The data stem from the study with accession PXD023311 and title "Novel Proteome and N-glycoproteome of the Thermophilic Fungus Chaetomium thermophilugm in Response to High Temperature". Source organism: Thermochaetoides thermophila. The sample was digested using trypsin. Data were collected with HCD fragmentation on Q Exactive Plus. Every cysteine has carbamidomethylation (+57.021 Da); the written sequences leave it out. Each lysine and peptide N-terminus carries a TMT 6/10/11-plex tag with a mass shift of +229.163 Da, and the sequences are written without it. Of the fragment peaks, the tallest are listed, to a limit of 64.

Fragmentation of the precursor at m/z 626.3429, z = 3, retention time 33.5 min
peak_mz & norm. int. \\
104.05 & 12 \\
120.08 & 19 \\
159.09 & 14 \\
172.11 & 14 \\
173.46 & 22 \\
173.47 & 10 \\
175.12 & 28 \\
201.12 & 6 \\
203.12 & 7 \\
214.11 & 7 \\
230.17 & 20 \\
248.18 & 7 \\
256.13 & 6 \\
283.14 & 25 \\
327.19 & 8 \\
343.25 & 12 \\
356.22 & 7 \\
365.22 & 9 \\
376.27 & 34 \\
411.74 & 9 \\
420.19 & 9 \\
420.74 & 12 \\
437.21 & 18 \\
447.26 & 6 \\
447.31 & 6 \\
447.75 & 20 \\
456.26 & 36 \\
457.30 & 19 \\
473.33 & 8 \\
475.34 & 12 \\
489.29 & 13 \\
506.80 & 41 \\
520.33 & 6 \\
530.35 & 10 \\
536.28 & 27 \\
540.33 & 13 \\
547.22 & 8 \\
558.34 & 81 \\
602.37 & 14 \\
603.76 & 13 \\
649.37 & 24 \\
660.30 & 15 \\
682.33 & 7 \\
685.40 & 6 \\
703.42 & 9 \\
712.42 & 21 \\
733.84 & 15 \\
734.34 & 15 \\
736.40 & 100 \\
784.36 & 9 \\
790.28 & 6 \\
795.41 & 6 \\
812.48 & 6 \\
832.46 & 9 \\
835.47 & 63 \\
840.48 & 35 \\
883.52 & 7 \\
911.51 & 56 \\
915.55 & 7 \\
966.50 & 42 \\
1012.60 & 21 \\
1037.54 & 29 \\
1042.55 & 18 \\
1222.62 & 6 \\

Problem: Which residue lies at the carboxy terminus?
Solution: R, that is, arginine.

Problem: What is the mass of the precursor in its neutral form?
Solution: Result 1876.007 Da; calc: (m/z − 1.00728) × 3.

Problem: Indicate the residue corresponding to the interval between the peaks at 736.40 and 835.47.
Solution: That is a gap of 99.07, so it matches valine (V) (residue mass 99.07).

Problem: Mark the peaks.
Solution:
* 175.12 = y1 +R
* 437.21 = y3 +FD
* 536.28 = y4 +V
* 649.37 = y5 +L
* 736.40 = y6 +S
* 835.47 = y7 +V
* 966.50 = y8 +M
* 1037.54 = y9 +A
* 1222.62 = y11 +GQ
* 343.25 = b1 +I
* 457.30 = b2 +N
* 558.34 = b3 +T
* 712.42 = b5 +PG
* 840.48 = b6 +Q
* 911.51 = b7 +A
* 1042.55 = b8 +M
* 420.19 = y3-NH3
* 540.33 = b3-H2O
* 530.35 = a3
* 812.48 = a6
* 883.52 = a7
* 201.12 = int SL
* 256.13 = int TPG
* 283.14 = int PGQ
* 447.26 = int SLVF
* 104.05 = Imm-M
* 120.08 = Imm-F
* 230.17 = intact tag

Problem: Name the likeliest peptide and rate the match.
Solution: INTPGQAMVSLVFDR
P(correct): 99%

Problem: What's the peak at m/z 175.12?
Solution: The ion at m/z 175.12 is y1, corresponding to the last residue (R), charge 1+.

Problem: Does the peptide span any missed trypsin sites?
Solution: No.

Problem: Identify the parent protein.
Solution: 116 kDa u5 small nuclear ribonucleoprotein component-like protein (CTHT_0054900, G0SBV2, Chaetomium thermophilum), residues 905 to 919.

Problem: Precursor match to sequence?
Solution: Calculated m/z 626.3433 implies an error of -0.6 ppm.